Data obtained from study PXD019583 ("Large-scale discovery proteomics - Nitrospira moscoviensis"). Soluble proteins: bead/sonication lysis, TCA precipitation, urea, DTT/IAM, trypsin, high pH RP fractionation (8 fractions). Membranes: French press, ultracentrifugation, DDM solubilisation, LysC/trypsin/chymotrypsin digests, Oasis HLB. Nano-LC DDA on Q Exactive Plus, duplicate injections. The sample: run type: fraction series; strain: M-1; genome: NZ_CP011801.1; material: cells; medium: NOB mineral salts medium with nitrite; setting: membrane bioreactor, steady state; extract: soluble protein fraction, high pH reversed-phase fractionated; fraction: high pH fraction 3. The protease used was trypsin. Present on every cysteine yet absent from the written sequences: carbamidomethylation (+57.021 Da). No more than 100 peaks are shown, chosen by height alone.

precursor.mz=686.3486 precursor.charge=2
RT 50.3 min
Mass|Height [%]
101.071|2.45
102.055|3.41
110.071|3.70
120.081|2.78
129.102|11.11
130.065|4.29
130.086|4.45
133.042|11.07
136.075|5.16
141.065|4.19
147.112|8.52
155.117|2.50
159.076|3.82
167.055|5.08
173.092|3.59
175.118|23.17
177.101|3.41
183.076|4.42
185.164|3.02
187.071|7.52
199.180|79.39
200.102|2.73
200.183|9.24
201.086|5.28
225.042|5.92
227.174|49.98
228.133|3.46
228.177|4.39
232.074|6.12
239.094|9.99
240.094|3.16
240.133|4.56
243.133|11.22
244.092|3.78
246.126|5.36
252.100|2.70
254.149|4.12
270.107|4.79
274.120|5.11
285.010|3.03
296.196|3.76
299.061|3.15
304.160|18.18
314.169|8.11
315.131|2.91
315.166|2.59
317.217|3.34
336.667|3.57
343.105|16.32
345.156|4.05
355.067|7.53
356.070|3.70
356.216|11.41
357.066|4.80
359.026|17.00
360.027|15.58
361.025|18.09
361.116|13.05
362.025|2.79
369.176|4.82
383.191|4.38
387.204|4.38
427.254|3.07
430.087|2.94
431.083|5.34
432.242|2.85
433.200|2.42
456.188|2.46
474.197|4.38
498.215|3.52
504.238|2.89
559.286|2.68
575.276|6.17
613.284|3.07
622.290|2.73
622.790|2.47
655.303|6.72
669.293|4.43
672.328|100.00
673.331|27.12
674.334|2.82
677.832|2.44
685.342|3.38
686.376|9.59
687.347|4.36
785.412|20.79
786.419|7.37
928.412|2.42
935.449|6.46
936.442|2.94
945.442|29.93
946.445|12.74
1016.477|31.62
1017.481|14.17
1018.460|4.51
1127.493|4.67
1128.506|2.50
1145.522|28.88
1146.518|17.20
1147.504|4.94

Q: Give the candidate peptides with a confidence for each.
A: LLEACLPAAEER
Match confidence: 99%

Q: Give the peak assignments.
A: immonium E at 102.055, immonium C(cam) at 133.042, int(EA-CO) at 173.092, y1 at 175.118, int(EA-H2O) at 183.076, a2 at 199.180, a2 M+1 at 200.183, int(EA) at 201.086, b2 at 227.174, b2 M+1 at 228.177, int(AC) at 232.074, int(PAA) at 240.133, int(LE) at 243.133, int(CL-CO) at 246.126, int(CL) at 274.120, y2 at 304.160, int(LEA) at 314.169, y6²⁺ at 336.667, int(EAC-H2O) at 343.105, int(ACL) at 345.156, b3 at 356.216, int(EAC) at 361.116, int(PAAE) at 369.176, b4 at 427.254, y3 at 433.200, int(LEAC) at 474.197, int(PAAEE) at 498.215, y4 at 504.238, y5 at 575.276, y6-NH3 at 655.303, y6 at 672.328, y6 M+1 at 673.331, y6 M+2 at 674.334, parent-NH3²⁺ at 677.832, y7 at 785.412, y7 M+1 at 786.419, y8-NH3 at 928.412, y8 at 945.442, y8 M+1 at 946.445, y9 at 1016.477, y9 M+1 at 1017.481, y10 at 1145.522, y10 M+1 at 1146.518

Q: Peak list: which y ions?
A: y1, y2, y3, y4, y5, y6, y7, y8, y9 and y10.